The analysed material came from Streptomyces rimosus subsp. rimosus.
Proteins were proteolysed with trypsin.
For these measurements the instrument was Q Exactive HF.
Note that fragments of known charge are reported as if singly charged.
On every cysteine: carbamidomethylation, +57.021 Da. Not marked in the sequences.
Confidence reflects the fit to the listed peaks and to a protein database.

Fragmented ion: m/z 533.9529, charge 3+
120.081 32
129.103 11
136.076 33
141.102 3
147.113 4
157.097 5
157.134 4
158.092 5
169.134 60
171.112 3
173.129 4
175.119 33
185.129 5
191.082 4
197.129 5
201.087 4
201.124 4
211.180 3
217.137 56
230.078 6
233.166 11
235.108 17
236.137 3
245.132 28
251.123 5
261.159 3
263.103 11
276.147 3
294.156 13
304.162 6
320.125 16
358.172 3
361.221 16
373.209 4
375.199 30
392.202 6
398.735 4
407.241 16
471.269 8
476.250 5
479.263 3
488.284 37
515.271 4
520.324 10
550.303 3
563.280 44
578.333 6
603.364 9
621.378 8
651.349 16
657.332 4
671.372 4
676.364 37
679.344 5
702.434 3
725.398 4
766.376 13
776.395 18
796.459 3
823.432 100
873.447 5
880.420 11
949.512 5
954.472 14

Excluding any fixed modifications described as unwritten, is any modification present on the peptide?
No, there is none to report.

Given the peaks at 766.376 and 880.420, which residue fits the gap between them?
For a gap of 114.044, the match is asparagine (N), with residue mass 114.043.

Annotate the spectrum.
175.119 -> y1 +R, 304.162 -> y2 +E, 375.199 -> y3 +A, 488.284 -> y4 +L, 651.349 -> y5 +Y, 766.376 -> y6 +D, 880.420 -> y7 +N, 157.097 -> b2 +GV, 294.156 -> b3 +H, 407.241 -> b4 +L, 520.324 -> b5 +I, 621.378 -> b6 +T, 949.512 -> b9 +VND, 158.092 -> y1-NH3, 358.172 -> y3-NH3, 276.147 -> b3-H2O, 603.364 -> b6-H2O, 702.434 -> b7-H2O, 129.103 -> a2, 136.076 -> Y immonium

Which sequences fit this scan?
{"GVHLITVNDYLAER": "very high"}

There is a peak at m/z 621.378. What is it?
You are looking at b6 at m/z 621.378, which corresponds to the first 6 residues (GVHLIT), charge 1+.

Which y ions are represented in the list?
y1, y2, y3, y4, y5, y6 and y7.

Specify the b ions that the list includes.
b2, b3, b4, b5, b6 and b9.